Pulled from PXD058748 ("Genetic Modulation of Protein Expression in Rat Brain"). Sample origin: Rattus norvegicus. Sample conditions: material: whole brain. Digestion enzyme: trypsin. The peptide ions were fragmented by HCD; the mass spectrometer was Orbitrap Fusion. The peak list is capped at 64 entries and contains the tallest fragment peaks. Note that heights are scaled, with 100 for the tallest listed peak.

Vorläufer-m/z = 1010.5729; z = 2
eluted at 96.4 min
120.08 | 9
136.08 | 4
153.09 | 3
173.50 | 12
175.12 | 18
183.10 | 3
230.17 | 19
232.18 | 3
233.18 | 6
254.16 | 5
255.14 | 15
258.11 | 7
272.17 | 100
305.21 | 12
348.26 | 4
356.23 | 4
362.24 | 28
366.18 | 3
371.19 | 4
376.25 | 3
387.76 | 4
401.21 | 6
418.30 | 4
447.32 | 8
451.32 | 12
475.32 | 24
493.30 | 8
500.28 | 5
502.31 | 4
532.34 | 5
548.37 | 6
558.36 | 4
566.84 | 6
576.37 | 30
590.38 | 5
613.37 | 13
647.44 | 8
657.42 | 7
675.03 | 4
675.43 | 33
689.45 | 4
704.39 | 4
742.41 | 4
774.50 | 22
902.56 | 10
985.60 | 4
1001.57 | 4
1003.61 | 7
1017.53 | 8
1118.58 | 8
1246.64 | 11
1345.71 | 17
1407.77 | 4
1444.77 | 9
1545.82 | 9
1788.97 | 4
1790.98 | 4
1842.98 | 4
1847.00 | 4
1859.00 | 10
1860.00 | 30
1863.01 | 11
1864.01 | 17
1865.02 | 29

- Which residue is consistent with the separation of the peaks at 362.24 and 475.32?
  A difference of 113.08 is observed; it matches leucine or isoleucine (L/I), residue mass 113.08.

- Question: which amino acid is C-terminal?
  That is arginine (R).

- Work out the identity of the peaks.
  272.17 y2+ | 675.43 b4+ | 576.37 b3+ | 362.24 b1+ | 475.32 b2+ | 774.50 b5+ | 175.12 y1+ | 1345.71 y11+ | 255.14 y2-NH3+ | 613.37 y5+ | 305.21 cleaved tag | 1246.64 y10+ | 902.56 b6+ | 1545.82 y13+ | 120.08 imm F | 1444.77 y12+ | 447.32 a2+ | 1118.58 y9+ | 647.44 a4+ | 1017.53 y8+ | 657.42 b4-H2O+ | 1003.61 b7+ | 258.11 internal QE | 548.37 a3+ | 401.21 y3+ | 254.16 y2-H2O+ | 500.28 y4+ | 558.36 b3-H2O+ | 742.41 y6+ | 371.19 internal QEL | 1001.57 parent-H2O++ | 985.60 b7-H2O+ | 1407.77 b10+

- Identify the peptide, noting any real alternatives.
  (tmtpro)-GLTVVQTFQELVEPR
Conf.: confident
Other contenders: -

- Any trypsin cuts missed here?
  It has none.